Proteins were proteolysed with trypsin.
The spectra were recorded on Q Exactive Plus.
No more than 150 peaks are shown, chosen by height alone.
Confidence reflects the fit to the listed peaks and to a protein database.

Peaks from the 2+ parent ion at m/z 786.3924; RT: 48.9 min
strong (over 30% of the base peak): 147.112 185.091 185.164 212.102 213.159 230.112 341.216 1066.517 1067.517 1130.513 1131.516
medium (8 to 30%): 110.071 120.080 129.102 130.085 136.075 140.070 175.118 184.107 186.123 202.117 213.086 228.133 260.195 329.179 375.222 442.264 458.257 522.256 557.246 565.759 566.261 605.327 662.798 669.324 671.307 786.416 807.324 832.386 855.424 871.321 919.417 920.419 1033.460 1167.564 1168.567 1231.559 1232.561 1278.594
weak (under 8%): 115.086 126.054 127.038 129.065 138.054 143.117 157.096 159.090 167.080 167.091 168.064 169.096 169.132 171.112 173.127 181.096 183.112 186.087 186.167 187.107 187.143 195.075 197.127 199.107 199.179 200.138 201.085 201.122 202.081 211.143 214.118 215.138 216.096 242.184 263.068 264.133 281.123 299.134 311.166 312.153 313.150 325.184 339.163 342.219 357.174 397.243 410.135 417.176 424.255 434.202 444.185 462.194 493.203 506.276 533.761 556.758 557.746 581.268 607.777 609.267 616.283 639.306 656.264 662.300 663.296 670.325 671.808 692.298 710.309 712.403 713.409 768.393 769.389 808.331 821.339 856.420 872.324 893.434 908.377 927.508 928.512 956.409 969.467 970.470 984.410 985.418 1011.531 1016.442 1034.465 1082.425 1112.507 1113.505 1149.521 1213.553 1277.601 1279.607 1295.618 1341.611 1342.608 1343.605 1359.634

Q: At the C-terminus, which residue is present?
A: It is lysine (K).

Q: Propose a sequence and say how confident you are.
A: LVQTPNSYFM[Oxidation]DIK
Conf.: 99%

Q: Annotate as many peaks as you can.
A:
ion	m/z
y1	147.11
y2	260.20
y3	375.22
y4	522.26
y5	669.32
y6	832.39
y7	919.42
y8	1033.46
y9	1130.51
y9²⁺	565.76
y10	1231.56
y10²⁺	616.28
b2	213.16
b3	341.22
b4	442.26
y1-H2O	129.10
y1-NH3	130.09
y2-H2O	242.18
y4-CH4SO	458.26
y5-CH4SO	605.33
y6-CH4SO	768.39
y7-CH4SO	855.42
y8-CH4SO	969.47
y8-NH3	1016.44
y9-CH4SO	1066.52
y9-H2O	1112.51
y9-CH4SO²⁺	533.76
y9-H2O²⁺	556.76
y9-NH3²⁺	557.25
y10-CH4SO	1167.56
y10-H2O	1213.55
y11-CH4SO	1295.62
y11-H2O	1341.61
y11-H2O²⁺	671.31
b4-H2O	424.26
a2	185.16
int. TP-CO	171.11
int. TP-H2O	181.10
int. PN-CO	184.11
int. TP	199.11
int. VQ-CO	200.14
int. NS	202.08
int. QT-CO	202.12
int. PN	212.10
int. VQ	228.13
int. QT	230.11
int. M[Oxidation]D	263.07
int. PNS-H2O	281.12
int. PNS	299.13
int. TPN	313.15
int. VQT	329.18
int. FM[Oxidation]D	410.14
int. PNSY	462.19
int. PNSYF	609.27
imm. F	120.08
imm. Y	136.08
a2 M+1	186.17
b3 M+1	342.22
y9-NH3²⁺ M+1	557.75
y9²⁺ M+1	566.26
y5 M+1	670.33
y11-H2O²⁺ M+1	671.81
y6-CH4SO M+1	769.39
y7-CH4SO M+1	856.42
y7 M+1	920.42
y8-CH4SO M+1	970.47
y8 M+1	1034.47
y9-CH4SO M+1	1067.52
y9 M+1	1131.52
y10-CH4SO M+1	1168.57
y10 M+1	1232.56

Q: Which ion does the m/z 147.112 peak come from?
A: Identity of m/z 147.112: y1 - the last residue (K), charge 1+.

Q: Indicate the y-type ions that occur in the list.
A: y1, y2, y3, y4, y5, y6, y7, y8, y9 and y10.

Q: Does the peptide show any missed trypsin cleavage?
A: No.

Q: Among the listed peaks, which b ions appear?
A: b2, b3 and b4.